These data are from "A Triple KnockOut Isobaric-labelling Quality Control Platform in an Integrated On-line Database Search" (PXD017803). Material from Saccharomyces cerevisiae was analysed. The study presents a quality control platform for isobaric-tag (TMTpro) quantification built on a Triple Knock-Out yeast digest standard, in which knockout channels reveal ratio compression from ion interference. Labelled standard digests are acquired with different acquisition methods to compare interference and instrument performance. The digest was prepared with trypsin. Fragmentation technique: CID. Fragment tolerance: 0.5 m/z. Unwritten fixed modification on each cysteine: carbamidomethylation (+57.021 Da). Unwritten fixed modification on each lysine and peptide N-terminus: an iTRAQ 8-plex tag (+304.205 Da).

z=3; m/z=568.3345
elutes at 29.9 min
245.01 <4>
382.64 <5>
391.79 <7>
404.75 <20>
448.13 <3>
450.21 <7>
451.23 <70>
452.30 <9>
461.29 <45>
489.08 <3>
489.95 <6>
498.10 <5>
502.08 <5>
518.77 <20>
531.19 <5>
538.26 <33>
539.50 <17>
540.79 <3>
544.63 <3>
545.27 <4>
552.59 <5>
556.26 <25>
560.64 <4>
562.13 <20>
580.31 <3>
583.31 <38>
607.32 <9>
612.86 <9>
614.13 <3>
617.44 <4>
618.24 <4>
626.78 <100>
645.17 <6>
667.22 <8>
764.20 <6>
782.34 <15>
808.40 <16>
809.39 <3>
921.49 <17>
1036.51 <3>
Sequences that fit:
1) IINYLDESK: almost certain
Modifications: only the fixed ones; Molecular formula: C63[13C]14H127N17[15N]2O23; Precursor error: +3.2 ppm; Cleavages seen: 6 of 8; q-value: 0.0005; Species: Saccharomyces cerevisiae; Stretches of unproven order: I1-I2, N3-Y4
Annotated peaks: 626.78 (b8++), 451.23 (y1), 461.29 (b5++), 583.31 (b7++), 538.26 (y2), 404.75 (b4++), 518.77 (b6++), 921.49 (b5), 808.40 (b4), 782.34 (y4), 452.30 (y1 isotope), 667.22 (y3), 391.79 (y4++), 382.64 (y4-H2O++), 531.19 (b2), 617.44 (a3), 809.39 (b4 isotope), 448.13 (y5++), 1036.51 (b6)